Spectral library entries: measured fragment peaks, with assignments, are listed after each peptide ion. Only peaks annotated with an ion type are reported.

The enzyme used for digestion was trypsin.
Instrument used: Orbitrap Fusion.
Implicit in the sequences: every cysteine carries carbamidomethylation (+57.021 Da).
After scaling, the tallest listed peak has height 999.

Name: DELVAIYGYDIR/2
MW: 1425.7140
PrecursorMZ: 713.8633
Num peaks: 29
136.075 78 Y immonium
158.092 21 y1-NH3
171.113 13 internal VA
175.119 147 y1
185.165 66 internal LV-CO
213.159 39 internal LV
217.082 331 a2
229.118 19 internal DI
245.076 999 b2
271.176 37 y2-NH3
284.197 43 internal LVA
288.202 799 y2
330.165 53 a3
336.118 20 internal GYD
340.148 34 b3-H2O
358.160 466 b3
386.203 37 y3-NH3
403.229 14 y3
429.231 32 a4
457.228 131 b4
499.180 72 internal YGYD
528.265 68 b5
623.313 169 y5
769.355 37 y6-NH3
786.377 471 y6
899.460 340 y7
970.497 984 y8
1069.564 277 y9
1182.644 65 y10
Match confidence: high